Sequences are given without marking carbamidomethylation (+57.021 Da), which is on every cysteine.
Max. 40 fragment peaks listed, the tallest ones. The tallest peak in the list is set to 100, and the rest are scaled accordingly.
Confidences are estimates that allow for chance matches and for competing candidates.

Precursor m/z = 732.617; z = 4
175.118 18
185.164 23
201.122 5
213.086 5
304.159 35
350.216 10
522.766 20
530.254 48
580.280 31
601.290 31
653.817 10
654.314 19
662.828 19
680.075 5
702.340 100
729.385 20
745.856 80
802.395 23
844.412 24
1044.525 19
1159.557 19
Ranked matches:
- VLHDKYPDLNELSPFDSIDKAPEER, probability 99%
Modifications: none | Cleavages seen: 13 of 24 | Order not fixed by the main ion series: V1-H3, D4-E11, S17-I18, P22-E23
Explained peaks: 702.340 (y12++); 745.856 (y13++); 530.254 (y4); 304.159 (y2); 580.280 (y10++); 601.290 (y5); 844.412 (y7); 802.395 (y14++); 185.164 (a2); 729.385 (y6); 522.766 (y9++); 662.828 (b11++); 1044.525 (y9); 1159.557 (y10); 654.314 (b11-NH3++); 175.118 (y1); 653.817 (y11++); 350.216 (b3); 213.086 (internal-PD); 201.122 (internal-LS)

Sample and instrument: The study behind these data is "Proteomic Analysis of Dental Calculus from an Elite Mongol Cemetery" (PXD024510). Sample conditions: organism: Homo sapiens; material: dental calculus (archaeological); extract: SP3 protein extraction, trypsin digest. Digestion was done with trypsin. The mass spectrometer was Q Exactive.